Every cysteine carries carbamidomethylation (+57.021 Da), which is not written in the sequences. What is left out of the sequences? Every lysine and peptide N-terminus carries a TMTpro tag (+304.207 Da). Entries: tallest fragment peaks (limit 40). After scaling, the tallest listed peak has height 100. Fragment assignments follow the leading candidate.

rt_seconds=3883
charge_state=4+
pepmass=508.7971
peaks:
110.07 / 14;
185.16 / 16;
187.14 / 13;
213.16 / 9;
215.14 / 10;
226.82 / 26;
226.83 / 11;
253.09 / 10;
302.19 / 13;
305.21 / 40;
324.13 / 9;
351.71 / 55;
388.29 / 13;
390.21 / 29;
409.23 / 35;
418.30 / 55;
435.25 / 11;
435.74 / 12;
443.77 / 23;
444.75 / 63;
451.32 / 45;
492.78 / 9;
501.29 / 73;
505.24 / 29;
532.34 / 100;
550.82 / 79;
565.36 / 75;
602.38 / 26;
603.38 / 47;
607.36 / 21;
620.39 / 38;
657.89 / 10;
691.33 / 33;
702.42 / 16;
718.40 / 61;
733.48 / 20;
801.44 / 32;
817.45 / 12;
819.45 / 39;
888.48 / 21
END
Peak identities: 451.32 [y1], 565.36 [y2], 702.42 [y3], 351.71 [y3++], 817.45 [y4], 409.23 [y4++], 888.48 [y5], 444.75 [y5++], 501.29 [y6++], 550.82 [y7++], 607.36 [y8++], 657.89 [y9++], 418.30 [b1], 532.34 [b2], 603.38 [b3], 718.40 [b4], 819.45 [b5], 435.74 [y5-H2O++], 492.78 [y6-NH3++], 801.44 [b5-H2O], 185.16 [int(LV-CO)], 187.14 [int(TL-CO)], 213.16 [int(LV)], 215.14 [int(TL)], 253.09 [int(DH)], 324.13 [int(ADH)], 110.07 [immonium H], 305.21 [whole tag]
Assignment: LNADTLVIADHNK
P(correct): 0.99
Modifications: only the fixed ones | Formula: C77[13C]14H152N20[15N]4O27 | Calculated monoisotopic mass: 2031.1610 Da | Precursor error: -0.8 ppm | Explained intensity: 78% | Bond coverage: 12 of 12 | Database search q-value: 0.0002

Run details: For digestion, trypsin was used. Acquired on Orbitrap Fusion Lumos.